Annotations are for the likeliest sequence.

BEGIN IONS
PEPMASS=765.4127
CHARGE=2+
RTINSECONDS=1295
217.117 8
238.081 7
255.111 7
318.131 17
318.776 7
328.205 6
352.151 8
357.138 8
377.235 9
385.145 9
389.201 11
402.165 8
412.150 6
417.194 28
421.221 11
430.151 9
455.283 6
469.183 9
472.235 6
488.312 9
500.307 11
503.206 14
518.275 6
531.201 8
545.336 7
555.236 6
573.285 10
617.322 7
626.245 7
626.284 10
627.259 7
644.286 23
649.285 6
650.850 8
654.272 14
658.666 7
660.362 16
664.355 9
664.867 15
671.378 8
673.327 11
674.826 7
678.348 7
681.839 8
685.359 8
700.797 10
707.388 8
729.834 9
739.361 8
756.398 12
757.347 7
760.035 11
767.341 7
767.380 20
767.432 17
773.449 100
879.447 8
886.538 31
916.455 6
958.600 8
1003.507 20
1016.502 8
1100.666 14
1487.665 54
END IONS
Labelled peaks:
* 488.312 = y4
* 545.336 = y5
* 660.362 = y6
* 773.449 = y7
* 886.538 = y8
* 500.307 = y9 2+
* 1100.666 = y10
* 430.151 = b5
* 531.201 = b6
* 644.286 = b7
* 412.150 = b5-H2O
* 626.284 = b7-H2O
* 739.361 = b8-H2O
* 503.206 = a6
* 756.398 = precursor-H2O 2+
* 455.283 = int. LILD
Likeliest peptide: GDAGETLILDGLTVR
Est. probability: 0.99
Mods: none | Chemical formula: C65H112N18O24 | Monoisotopic mass: 1528.8097 Da | Precursor error: +0.8 ppm | Explained intensity: 36% | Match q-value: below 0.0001 | Protein's organism: Saccharomyces cerevisiae | Precursor neutral mass: 1528.811 Da | Stretches of unproven order: G1-E5, L12-R15

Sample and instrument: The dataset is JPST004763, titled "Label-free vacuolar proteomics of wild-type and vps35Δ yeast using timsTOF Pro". The sample derives from Saccharomyces cerevisiae. The sample: strain: BY4741; material: isolated vacuoles; genotype: vps35 deletion; time: stationary phase. The proteins underwent trypsin digestion. The data come from timsTOF Pro.